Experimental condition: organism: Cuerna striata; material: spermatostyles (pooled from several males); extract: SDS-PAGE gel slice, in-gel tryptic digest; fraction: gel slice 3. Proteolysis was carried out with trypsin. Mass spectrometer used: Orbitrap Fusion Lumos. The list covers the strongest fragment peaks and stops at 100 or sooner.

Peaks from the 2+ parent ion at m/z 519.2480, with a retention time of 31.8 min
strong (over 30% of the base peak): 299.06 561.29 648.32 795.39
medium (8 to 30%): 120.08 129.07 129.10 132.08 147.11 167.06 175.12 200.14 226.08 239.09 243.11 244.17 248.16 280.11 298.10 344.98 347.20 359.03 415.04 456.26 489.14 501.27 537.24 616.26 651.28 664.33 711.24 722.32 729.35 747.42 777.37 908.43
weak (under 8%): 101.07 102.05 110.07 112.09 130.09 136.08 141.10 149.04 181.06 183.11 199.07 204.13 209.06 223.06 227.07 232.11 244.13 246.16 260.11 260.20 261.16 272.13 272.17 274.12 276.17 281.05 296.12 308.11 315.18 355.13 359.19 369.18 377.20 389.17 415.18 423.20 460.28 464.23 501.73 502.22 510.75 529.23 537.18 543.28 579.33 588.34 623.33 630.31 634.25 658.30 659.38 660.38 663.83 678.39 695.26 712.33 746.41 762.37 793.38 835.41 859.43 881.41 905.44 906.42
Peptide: NQFSPSETK
Confidence: 0.99
PTMs: none
Chemical formula: C44H68N12O17
Monoisotopic mass: 1036.4825 Da
Error: -1.1 ppm
Bond coverage: 7 of 8
Source protein: Serpin domain-containing protein (g.37485, A0A1B6FWY0)
Position in protein: 23-31
Stretches of unproven order: N1-Q2
What each peak is:
* 147.11 = y1+
* 248.16 = y2+
* 377.20 = y3+
* 464.23 = y4+
* 561.29 = y5+
* 648.32 = y6+
* 795.39 = y7+
* 243.11 = b2+
* 129.10 = y1-H2O+
* 130.09 = y1-NH3+
* 359.19 = y3-H2O+
* 543.28 = y5-H2O+
* 630.31 = y6-H2O+
* 905.44 = y8-H2O+
* 906.42 = y8-NH3+
* 226.08 = b2-NH3+
* 415.18 = int. PSET
* 101.07 = imm. Q
* 102.05 = imm. E
* 120.08 = imm. F
Another precursor seems to contribute: EC[+57.0215]SAQIATR, charge 2, m/z 518.25; its peaks: y1+ 175.12, y2+ 276.17, y3+ 347.20, y4+ 460.28, y5+ 588.34, y6+ 659.38, y7+ 746.41